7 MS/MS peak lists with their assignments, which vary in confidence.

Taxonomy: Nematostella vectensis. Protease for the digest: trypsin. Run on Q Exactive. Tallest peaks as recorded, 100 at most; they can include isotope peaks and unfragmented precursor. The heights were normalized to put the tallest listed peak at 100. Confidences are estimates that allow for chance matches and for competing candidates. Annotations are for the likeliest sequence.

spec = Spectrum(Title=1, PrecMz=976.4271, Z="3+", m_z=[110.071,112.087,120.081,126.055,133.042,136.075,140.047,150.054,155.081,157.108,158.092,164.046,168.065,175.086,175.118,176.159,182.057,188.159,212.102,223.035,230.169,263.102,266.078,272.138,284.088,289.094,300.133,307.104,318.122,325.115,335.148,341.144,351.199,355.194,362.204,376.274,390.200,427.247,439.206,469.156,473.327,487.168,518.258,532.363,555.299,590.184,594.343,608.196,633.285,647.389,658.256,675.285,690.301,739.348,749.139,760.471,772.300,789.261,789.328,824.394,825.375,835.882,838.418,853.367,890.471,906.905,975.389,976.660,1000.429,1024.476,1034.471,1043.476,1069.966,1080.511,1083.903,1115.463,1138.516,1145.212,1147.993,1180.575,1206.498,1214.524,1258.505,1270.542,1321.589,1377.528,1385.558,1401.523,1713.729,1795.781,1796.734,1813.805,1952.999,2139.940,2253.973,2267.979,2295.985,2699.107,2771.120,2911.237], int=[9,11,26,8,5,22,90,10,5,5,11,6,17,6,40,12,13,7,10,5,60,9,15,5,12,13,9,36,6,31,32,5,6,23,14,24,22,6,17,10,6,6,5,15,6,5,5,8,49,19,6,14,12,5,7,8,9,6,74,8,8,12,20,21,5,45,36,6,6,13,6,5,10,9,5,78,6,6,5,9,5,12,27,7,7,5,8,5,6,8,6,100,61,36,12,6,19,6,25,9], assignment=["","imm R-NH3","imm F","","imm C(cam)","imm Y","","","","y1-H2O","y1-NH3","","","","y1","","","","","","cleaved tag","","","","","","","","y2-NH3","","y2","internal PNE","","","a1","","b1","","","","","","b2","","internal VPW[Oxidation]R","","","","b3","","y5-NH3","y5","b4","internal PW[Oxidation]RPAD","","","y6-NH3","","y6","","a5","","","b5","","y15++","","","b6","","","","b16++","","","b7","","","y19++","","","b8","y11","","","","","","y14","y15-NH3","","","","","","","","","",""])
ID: [TMT6plex]-C[Carbamidomethyl]QDGYFDVPW[Oxidation]RPADADNPNEC[Carbamidomethyl]R
Probability: 0.40
Other contenders: [TMT6plex]-C[Carbamidomethyl]QDGYFDVP[Oxidation]WRPADADNPNEC[Carbamidomethyl]R (confidence 0.30)
Observed mass: 2926.259 Da

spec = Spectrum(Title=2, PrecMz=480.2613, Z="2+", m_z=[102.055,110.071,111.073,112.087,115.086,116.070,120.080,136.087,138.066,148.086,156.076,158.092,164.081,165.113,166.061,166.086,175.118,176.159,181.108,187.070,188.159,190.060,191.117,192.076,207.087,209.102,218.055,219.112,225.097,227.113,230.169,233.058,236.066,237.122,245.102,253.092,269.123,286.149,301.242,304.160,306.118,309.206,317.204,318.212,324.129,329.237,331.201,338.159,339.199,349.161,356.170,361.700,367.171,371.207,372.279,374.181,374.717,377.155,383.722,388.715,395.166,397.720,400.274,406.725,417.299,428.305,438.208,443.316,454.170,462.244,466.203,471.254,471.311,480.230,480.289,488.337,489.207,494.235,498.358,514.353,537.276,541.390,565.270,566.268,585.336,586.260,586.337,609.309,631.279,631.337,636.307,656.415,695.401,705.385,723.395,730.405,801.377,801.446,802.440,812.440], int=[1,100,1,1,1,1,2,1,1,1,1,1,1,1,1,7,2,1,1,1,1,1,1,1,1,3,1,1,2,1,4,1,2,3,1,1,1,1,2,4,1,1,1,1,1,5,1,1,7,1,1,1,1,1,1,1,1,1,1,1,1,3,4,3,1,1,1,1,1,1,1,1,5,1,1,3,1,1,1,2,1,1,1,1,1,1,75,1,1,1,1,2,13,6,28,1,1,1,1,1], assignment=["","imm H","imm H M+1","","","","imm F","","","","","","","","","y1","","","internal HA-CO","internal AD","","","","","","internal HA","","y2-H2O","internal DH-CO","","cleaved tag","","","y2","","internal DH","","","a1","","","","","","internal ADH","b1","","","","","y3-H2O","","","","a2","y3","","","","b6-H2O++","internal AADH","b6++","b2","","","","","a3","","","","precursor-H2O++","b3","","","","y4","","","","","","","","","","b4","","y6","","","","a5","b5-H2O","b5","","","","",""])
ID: [TMT6plex]-VAADHAF
Probability: 0.99
Precursor mass error: +0.5 ppm
Organism: Nematostella vectensis
Observed mass: 958.508 Da

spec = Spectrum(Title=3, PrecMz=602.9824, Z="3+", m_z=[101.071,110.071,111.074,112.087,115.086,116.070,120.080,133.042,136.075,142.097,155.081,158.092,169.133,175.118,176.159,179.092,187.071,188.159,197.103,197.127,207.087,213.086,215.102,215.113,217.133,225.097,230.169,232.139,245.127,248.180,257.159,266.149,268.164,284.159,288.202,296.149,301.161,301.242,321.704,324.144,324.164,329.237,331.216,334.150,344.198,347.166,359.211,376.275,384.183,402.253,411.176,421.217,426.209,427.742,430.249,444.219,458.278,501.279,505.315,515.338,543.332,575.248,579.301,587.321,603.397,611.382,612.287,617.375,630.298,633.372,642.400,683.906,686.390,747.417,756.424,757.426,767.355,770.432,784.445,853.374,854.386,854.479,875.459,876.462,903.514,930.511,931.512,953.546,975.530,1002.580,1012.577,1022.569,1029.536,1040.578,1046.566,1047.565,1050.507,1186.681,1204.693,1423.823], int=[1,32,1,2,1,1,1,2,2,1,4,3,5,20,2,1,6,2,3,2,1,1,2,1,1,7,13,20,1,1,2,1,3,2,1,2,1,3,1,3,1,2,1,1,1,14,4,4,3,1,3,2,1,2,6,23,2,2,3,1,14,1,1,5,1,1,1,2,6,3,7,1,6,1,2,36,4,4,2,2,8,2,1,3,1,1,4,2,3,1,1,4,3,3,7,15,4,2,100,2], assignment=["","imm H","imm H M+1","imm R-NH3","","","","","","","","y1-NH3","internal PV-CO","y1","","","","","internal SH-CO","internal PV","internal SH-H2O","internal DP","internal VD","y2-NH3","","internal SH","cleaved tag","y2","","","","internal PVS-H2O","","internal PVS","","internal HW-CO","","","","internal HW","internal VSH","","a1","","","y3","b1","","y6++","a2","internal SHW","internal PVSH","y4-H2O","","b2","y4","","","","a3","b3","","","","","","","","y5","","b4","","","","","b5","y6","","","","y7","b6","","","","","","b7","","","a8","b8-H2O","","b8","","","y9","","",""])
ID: [TMT6plex]-EALVDPVSHWPN[Deamidated]GR
Probability: 0.99
Precursor mass error: -0.5 ppm
Organism: Nematostella vectensis
Observed mass: 1805.925 Da

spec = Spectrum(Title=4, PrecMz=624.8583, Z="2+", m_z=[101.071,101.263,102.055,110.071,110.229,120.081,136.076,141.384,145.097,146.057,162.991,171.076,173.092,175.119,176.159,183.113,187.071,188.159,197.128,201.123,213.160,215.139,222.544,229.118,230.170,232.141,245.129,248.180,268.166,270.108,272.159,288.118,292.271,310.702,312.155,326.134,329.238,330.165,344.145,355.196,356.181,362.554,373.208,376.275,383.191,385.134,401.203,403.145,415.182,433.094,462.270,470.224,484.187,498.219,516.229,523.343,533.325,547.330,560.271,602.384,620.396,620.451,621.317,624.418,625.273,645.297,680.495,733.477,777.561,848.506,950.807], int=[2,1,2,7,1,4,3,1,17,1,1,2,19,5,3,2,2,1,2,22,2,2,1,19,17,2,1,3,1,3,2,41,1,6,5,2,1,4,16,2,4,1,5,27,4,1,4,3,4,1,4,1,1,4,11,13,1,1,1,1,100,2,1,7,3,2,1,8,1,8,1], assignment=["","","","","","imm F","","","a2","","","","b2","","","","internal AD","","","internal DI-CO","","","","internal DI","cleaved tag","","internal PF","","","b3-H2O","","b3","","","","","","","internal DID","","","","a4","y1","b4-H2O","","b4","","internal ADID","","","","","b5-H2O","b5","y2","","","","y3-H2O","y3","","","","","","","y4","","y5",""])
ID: TADIDIPFK[TMT6plex]
Probability: 0.99
Precursor mass error: +4.5 ppm
Organism: Nematostella vectensis
Observed mass: 1247.702 Da

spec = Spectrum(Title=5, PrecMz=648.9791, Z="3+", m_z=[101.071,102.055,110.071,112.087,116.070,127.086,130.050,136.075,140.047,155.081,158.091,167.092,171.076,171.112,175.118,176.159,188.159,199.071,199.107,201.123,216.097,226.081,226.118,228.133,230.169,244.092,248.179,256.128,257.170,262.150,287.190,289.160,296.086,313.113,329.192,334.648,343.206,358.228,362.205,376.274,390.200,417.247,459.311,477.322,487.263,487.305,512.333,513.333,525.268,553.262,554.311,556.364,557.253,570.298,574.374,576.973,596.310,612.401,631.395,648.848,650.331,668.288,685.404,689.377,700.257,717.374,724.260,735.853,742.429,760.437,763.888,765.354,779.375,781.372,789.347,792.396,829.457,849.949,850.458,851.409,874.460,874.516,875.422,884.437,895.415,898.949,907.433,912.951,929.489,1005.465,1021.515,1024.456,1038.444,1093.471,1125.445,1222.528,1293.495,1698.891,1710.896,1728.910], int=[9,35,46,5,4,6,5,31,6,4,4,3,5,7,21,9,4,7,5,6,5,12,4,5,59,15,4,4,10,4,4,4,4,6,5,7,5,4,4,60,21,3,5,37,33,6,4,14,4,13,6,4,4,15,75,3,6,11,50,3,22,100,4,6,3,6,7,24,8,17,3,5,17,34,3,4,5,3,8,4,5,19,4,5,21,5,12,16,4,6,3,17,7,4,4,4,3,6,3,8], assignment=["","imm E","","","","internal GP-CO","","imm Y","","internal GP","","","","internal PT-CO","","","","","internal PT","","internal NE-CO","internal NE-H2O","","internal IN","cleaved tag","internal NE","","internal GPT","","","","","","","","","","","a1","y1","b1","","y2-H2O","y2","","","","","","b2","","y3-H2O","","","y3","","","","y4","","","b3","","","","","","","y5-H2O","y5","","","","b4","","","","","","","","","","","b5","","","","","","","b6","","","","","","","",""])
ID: [TMT6plex]-C[Carbamidomethyl]YDINEC[Carbamidomethyl]EGPTK[TMT6plex] at M+1
Probability: 0.99
Organism: Nematostella vectensis
Observed mass: 1943.915 Da (M+1 peak)

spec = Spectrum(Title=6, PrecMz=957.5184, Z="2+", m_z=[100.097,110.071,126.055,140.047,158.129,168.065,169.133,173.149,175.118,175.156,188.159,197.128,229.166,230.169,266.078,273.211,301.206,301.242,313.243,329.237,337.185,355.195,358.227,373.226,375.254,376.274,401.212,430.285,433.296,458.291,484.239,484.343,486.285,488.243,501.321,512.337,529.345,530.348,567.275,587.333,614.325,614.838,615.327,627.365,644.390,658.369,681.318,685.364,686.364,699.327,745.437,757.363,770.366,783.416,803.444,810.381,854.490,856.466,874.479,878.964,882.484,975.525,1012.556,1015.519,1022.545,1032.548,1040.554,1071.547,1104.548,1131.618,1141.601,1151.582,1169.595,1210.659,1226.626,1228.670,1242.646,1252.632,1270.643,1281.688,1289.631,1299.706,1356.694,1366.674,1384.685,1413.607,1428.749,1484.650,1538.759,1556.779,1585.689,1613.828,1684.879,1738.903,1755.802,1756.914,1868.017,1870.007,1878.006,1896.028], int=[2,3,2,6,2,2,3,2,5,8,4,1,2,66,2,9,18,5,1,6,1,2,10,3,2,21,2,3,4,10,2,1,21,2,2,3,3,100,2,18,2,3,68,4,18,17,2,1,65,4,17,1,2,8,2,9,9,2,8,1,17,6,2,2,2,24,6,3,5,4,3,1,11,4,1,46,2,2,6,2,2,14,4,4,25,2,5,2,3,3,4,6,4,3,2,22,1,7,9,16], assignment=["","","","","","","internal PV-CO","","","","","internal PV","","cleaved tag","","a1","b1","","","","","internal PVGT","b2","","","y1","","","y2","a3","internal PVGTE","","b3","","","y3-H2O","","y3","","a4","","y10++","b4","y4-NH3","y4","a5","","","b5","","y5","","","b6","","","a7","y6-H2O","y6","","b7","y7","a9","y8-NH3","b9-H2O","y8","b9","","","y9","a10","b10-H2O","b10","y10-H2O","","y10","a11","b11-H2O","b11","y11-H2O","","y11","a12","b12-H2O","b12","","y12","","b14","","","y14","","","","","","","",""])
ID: [TMT6plex]-AGQEAPVGTETNPGK[TMT6plex]
Probability: 0.99
Precursor mass error: -2.0 ppm
Observed mass: 1913.022 Da

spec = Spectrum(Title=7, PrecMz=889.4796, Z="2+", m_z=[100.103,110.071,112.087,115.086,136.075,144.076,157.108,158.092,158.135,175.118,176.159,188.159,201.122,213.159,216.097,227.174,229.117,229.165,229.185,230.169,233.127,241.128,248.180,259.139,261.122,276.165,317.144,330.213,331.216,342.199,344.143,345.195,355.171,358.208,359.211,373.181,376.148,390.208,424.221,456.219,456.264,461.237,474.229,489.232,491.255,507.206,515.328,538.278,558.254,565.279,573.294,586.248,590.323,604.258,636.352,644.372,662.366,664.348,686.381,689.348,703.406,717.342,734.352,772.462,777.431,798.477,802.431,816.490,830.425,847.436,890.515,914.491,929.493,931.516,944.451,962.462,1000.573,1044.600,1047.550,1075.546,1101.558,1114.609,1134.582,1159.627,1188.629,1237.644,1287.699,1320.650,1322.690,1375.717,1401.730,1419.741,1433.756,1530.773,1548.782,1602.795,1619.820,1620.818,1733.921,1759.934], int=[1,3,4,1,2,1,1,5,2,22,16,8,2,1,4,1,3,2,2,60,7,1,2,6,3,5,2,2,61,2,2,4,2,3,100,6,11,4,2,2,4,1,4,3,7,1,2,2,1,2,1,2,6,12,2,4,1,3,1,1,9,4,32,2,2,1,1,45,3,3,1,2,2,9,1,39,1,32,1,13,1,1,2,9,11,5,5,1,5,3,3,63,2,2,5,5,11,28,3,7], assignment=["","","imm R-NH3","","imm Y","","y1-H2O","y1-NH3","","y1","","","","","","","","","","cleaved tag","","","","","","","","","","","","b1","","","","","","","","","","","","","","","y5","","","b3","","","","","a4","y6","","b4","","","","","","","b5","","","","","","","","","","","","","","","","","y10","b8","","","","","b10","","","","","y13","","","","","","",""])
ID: [TMT6plex]-DYGVLLEDQ[Deamidated]GVALR
Probability: 0.80
Observed mass: 1776.945 Da